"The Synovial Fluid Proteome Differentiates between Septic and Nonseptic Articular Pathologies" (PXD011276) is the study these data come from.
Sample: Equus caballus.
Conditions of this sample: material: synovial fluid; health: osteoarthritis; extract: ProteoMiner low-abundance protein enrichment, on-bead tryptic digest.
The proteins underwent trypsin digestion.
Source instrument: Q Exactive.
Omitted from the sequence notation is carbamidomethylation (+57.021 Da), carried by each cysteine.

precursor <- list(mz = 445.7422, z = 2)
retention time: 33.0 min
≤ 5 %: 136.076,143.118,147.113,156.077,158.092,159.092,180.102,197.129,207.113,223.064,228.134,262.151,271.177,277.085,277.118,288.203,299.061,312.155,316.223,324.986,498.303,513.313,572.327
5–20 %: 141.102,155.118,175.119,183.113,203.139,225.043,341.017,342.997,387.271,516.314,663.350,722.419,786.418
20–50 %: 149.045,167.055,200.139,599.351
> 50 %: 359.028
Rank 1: NIM[Oxidation]EVLR - 99%
Modifications: oxidation on M3 | Molecular formula: C37H67N11O12S | Calculated monoisotopic mass: 889.4691 Da | Mass error: +0.8 ppm | Share of listed intensity explained: 30% | Bond coverage: 5 of 6 | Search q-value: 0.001 | Measured neutral mass: 889.470 Da | Stretches of unproven order: N1-I2
Marked peaks: 158.092 = y1-NH3, 175.119 = y1, 200.139 = a2, 228.134 = b2, 271.177 = y2-NH3, 288.203 = y2, 387.271 = y3, 498.303 = y4-H2O, 516.314 = y4, 599.351 = y5-CH4SO, 663.350 = y5